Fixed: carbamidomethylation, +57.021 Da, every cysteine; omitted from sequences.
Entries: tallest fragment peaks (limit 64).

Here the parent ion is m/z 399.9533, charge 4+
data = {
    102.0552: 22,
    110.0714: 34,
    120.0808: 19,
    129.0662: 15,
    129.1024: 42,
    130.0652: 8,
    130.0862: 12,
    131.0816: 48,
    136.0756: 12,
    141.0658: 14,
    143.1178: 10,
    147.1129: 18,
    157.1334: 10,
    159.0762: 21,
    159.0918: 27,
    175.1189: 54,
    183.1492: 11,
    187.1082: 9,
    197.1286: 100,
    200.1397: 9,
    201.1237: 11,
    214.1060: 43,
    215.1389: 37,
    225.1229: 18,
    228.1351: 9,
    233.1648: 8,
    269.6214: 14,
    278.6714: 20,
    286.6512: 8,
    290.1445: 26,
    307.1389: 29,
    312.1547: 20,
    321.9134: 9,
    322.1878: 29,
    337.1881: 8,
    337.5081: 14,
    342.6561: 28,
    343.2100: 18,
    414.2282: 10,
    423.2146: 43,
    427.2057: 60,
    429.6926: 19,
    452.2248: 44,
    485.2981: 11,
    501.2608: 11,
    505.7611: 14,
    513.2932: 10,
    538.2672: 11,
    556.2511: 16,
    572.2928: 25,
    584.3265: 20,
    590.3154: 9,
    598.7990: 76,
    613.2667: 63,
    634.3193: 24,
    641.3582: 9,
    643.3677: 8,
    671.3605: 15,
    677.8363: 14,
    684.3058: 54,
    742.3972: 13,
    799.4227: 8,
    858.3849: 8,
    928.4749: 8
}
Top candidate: ELSAWRAVAGEHDR [0.99]
PTMs: none
Formula: C68H105N23O22
Theoretical neutral mass: 1595.7805 Da
Precursor mass error: +2.3 ppm
Matched intensity: 64%
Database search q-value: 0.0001
Labelled peaks:
175.1189,y1
290.1445,y2
427.2057,y3
214.1060,y3++
556.2511,y4
613.2667,y5
307.1389,y5++
684.3058,y6
342.6561,y6++
505.7611,y9++
337.5081,y9+++
598.7990,y10++
634.3193,y11++
423.2146,y11+++
677.8363,y12++
452.2248,y12+++
269.6214,y4-H2O++
225.1229,b2-H2O
312.1547,b3-H2O
102.0552,a1
215.1389,a2
129.0662,int(AG)
131.0816,int(SA-CO)
141.0658,int(SA-H2O)
159.0762,int(SA)
201.1237,int(LS)
228.1351,int(VAG)
414.2282,int(AWR)
501.2608,int(SAWR)
513.2932,int(WRAV)
110.0714,Imm-H
159.0918,Imm-W

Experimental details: Conditions of this sample: run type: standard; material: synthetic tryptic peptide pool. Spectra were recorded on Orbitrap Fusion ETD using HCD fragmentation. These are synthetic peptides, not a digest.